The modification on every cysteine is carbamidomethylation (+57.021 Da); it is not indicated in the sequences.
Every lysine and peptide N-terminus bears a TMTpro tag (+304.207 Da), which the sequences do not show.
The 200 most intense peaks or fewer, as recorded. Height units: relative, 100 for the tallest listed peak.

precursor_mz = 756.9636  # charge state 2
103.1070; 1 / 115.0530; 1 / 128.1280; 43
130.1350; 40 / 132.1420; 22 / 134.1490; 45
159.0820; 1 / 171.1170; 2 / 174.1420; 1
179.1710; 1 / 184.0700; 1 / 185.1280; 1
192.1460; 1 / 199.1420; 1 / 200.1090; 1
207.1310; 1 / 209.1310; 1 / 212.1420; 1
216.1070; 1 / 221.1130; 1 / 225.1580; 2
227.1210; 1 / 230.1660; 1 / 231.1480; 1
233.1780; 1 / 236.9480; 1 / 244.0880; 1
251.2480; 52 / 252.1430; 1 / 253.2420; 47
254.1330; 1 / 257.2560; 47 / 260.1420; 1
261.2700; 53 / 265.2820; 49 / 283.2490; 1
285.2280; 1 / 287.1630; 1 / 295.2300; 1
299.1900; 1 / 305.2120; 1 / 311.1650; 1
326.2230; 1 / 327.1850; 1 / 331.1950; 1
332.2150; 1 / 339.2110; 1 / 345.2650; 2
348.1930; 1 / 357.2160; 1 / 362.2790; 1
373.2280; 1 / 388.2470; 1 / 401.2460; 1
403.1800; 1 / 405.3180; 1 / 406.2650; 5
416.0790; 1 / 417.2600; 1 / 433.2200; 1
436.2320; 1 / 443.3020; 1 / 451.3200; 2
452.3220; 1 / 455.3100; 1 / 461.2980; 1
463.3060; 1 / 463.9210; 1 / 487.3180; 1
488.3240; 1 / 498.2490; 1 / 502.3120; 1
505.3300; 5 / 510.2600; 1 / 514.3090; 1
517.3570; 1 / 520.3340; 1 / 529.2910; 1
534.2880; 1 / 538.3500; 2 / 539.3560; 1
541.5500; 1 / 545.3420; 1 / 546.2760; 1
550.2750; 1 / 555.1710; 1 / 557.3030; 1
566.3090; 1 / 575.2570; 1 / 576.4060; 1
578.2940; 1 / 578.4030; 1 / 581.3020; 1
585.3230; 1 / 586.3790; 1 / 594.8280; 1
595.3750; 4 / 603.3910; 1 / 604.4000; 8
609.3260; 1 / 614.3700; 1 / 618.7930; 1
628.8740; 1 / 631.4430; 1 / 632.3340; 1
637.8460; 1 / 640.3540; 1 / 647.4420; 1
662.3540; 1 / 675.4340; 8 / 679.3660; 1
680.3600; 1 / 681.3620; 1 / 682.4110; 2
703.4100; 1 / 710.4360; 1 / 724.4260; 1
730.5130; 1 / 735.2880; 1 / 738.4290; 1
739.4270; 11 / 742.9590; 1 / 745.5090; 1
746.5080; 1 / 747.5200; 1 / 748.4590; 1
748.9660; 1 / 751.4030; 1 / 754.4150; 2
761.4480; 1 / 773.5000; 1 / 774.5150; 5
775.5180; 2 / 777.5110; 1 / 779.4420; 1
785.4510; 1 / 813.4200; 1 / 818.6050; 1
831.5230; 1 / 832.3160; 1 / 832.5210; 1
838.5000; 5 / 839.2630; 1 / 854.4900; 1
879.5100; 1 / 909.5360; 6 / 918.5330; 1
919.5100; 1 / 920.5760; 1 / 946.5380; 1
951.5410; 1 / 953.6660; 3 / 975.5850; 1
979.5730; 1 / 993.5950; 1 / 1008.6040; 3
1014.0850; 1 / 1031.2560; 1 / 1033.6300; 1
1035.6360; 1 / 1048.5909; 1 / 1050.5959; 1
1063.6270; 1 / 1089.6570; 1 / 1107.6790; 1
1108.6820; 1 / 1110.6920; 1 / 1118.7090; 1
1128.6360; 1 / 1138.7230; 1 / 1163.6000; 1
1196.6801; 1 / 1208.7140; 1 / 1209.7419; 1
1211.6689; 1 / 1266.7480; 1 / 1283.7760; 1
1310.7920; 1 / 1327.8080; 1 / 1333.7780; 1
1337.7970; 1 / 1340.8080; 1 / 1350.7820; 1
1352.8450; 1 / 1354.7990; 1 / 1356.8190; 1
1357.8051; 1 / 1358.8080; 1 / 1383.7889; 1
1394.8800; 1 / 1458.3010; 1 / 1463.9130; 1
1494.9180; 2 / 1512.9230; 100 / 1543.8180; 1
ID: TVVAVGSGSK
Conf.: 0.99
Also possible: n/a
PTMs: only the fixed ones
Neutral mass: 1511.913 Da
Termini: one end was not made by the enzyme
Annotation: y1 at 451.3200 | y2 at 538.3500 | y3 at 595.3750 | y4 at 682.4110 | y5 at 739.4270 | y6 at 838.5000 | y7 at 909.5360 | y8 at 1008.6040 | y9 at 1107.6790 | b1 at 406.2650 | b2 at 505.3300 | b3 at 604.4000 | b4 at 675.4340 | b5 at 774.5150 | b6 at 831.5230 | b8 at 975.5850 | y2-H2O at 520.3340 | y9-H2O at 1089.6570 | y9-H2O++ at 545.3420 | b2-H2O at 487.3180 | b3-H2O at 586.3790 | a3 at 576.4060 | a4 at 647.4420 | a5 at 746.5080 | precursor-NH3++ at 748.4590 | precursor at 1512.9230 | reporter at 128.1280 | reporter at 130.1350 | reporter at 132.1420 | reporter at 134.1490 | y1 iso1 at 452.3220 | b2-H2O iso1 at 488.3240 | y2 iso1 at 539.3560 | b5 iso1 at 775.5180 | b6 iso1 at 832.5210 | y9 iso1 at 1108.6820

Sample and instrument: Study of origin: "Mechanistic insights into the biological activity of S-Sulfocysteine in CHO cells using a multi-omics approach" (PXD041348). The sample under study is from Cricetulus griseus. Sample details: run type: fraction series; strain: CHO-K1 GS; material: cells; extract: tryptic peptides, high pH reversed-phase fraction; fraction: fraction 3. Proteins were cut into peptides with trypsin. MS/MS acquired on timsTOF Pro.